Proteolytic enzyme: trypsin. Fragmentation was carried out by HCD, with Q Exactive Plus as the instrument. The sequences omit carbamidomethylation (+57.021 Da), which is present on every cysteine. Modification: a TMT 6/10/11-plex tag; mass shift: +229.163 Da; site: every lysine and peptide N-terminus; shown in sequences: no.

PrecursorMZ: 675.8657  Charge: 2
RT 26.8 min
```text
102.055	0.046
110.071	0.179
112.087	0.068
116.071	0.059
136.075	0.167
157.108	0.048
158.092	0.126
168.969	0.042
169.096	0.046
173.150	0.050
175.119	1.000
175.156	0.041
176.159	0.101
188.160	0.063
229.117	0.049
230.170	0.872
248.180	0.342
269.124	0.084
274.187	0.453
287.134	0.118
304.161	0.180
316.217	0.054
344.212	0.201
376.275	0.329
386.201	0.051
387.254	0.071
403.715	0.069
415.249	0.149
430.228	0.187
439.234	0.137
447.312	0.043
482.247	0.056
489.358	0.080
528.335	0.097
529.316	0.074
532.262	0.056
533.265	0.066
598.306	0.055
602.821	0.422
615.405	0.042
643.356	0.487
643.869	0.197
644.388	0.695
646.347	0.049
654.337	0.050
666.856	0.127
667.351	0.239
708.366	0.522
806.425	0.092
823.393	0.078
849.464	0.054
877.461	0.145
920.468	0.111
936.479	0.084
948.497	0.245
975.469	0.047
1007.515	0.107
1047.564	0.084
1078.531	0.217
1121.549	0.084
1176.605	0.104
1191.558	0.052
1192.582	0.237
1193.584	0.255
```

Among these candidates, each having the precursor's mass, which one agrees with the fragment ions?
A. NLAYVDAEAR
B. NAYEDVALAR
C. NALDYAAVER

NALDYAAVER, option C. Matched ions (b and y): 6 for A, 6 for B and 15 for C.

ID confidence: confident
Peak identities:
immonium E: 102.055
immonium R-NH3: 112.087
immonium Y: 136.075
y1-H2O: 157.108
y1-NH3: 158.092
y1: 175.119
int. LD: 229.117
cleaved tag: 230.170
y2-NH3: 287.134
y2: 304.161
a1: 316.217
b1: 344.212
y3-NH3: 386.201
a2: 387.254
b2: 415.249
b3: 528.335
b4: 643.356
precursor-H2O^2: 666.856
precursor-NH3^2: 667.351
y6: 708.366
b5: 806.425
y7: 823.393
a6: 849.464
b6: 877.461
y8: 936.479
b7: 948.497
y9: 1007.515
b8: 1047.564
b9: 1176.605